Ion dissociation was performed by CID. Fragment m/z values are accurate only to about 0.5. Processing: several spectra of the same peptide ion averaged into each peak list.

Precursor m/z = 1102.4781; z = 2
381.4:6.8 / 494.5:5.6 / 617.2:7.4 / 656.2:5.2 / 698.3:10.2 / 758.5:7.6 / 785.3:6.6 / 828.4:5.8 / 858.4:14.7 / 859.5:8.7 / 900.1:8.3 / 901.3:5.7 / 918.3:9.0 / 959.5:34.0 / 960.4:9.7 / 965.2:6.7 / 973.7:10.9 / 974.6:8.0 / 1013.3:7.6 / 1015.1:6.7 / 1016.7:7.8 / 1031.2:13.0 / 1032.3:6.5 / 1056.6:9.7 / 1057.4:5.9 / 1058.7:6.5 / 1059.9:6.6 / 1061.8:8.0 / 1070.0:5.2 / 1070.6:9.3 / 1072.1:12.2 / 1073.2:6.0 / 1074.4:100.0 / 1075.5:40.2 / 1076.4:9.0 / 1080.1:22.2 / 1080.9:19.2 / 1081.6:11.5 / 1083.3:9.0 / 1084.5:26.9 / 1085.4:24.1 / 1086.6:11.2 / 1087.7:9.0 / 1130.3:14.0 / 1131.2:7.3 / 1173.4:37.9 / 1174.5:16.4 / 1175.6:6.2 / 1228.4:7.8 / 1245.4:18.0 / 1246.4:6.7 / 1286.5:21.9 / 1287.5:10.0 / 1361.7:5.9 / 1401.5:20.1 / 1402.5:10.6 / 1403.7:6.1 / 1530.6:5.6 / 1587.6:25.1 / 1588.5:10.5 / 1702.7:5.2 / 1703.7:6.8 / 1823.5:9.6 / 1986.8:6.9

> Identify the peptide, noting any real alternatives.
WADEDGEDLVDTC[+57.0215]GFLYAK
Assignment confidence: near certain

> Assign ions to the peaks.
* 617.2 = b5
* 656.2 = b6-18
* 698.3 = y6
* 858.4 = y7
* 859.5 = y7 iso1
* 900.1 = b8-18
* 918.3 = b8
* 959.5 = y8
* 960.4 = y8 iso1
* 973.7 = y17^2
* 1013.3 = b9-18
* 1031.2 = b9
* 1032.3 = b9 iso1
* 1074.4 = y9
* 1075.5 = y9 iso1
* 1130.3 = b10
* 1131.2 = b10 iso1
* 1173.4 = y10
* 1174.5 = y10 iso1
* 1228.4 = b11-17
* 1245.4 = b11
* 1246.4 = b11 iso1
* 1286.5 = y11
* 1287.5 = y11 iso1
* 1401.5 = y12
* 1402.5 = y12 iso1
* 1530.6 = y13
* 1587.6 = y14
* 1588.5 = y14 iso1
* 1702.7 = y15
* 1703.7 = y15 iso1
* 1823.5 = b16
* 1986.8 = b17